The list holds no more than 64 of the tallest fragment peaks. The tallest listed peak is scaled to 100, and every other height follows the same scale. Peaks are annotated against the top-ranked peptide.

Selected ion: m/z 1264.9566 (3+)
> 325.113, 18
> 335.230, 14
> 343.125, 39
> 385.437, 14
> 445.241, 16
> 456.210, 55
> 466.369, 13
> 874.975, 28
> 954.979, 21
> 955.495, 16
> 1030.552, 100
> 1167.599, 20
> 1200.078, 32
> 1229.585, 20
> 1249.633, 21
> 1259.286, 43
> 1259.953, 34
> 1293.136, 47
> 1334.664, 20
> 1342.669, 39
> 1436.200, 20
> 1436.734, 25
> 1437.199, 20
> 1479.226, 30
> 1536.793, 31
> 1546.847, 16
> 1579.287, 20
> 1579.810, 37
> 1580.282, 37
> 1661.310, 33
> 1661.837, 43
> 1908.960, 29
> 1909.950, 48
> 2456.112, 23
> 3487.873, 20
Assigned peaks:
* 1030.552 = y(9)
* 1167.599 = y(10)
* 1908.960 = y(17)
* 954.979 = y(17)^2+
* 1200.078 = y(22)^2+
* 1249.633 = y(23)^2+
* 1293.136 = y(24)^2+
* 1342.669 = y(25)^2+
* 1479.226 = y(28)^2+
* 1579.287 = y(30)^2+
* 343.125 = b(4)-17
* 456.210 = b(5)-17
* 1259.286 = precursor-17^3+
* 445.241 = TNTK internal
* 1909.950 = y(17) isotope
Assignment: QSSGLYSLSSVVSVTSSSQPVTC(+57.02)NVAHPATNTKVD(+57.02)K
How sure: doubtful
Other possibilities: QSSGLYSLSSVVSVTSSSQPVTC(+57.02)NVAHPATNTK(+57.02)VDK, doubtful

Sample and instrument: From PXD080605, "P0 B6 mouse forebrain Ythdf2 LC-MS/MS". In terms of species, the sample is from Mus musculus. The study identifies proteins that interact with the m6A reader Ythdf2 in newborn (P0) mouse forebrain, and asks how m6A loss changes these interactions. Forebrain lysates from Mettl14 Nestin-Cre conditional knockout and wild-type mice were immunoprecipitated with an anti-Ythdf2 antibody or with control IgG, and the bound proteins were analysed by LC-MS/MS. Experimental condition: strain: C57BL/6; material: forebrain; time: postnatal day 0; genotype: Mettl14 conditional knockout (Nestin-Cre); treatment: Ythdf2 antibody pull-down; extract: co-immunoprecipitation, in-gel digest. Digest: trypsin. Instrument = Q Exactive Plus; fragmentation = HCD.